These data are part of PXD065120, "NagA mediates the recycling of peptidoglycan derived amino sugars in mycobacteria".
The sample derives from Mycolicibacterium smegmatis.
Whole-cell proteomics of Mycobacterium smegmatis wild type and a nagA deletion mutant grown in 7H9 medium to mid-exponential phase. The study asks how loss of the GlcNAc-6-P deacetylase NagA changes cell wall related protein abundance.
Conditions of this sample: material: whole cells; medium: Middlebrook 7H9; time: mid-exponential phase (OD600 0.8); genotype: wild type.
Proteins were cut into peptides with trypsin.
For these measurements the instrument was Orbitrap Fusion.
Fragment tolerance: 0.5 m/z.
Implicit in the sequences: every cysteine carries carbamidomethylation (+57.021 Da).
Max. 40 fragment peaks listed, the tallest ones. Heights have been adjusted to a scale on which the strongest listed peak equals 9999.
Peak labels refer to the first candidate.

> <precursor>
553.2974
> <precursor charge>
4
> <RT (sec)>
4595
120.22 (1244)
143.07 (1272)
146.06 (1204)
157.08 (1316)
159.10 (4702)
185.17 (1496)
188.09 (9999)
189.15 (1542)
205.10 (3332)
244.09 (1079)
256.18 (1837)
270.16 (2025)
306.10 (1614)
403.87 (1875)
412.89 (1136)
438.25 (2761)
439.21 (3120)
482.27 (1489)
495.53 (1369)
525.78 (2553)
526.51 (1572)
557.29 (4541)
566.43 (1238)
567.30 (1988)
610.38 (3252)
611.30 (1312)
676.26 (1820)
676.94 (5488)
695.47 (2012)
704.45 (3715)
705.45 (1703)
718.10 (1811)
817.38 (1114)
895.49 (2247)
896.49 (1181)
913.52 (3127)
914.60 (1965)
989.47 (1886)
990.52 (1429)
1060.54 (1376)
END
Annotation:
| m/z | ion |
|---|---|
| 557.29 | y5 |
| 704.45 | y6 +F |
| 817.38 | y7 +L |
| 989.47 | y9 +GD |
| 495.53 | y9++ |
| 1060.54 | y10 +A |
| 566.43 | y11++ +A |
| 256.18 | b2 +VR |
| 482.27 | b4 +PE |
| 610.38 | b5 +Q |
| 412.89 | b7++ +LT |
| 895.49 | b8 +A |
| 695.47 | a6 |
| 157.08 | y1-H2O or y2++ |
| 567.30 | b11-NH3++ or b11-H2O++ |
| 120.22 | Imm-F |
| 896.49 | b8 isotope |
| 990.52 | y9 isotope |
Call: VRPEQLTALAAAGDLFGTSHR - near certain
Modifications: none; Chemical formula: C96H156N30O30; Matched intensity: 37%; Protein: Phosphoserine aminotransferase (serC, A0R429); Location: 24-44; Species: Mycolicibacterium smegmatis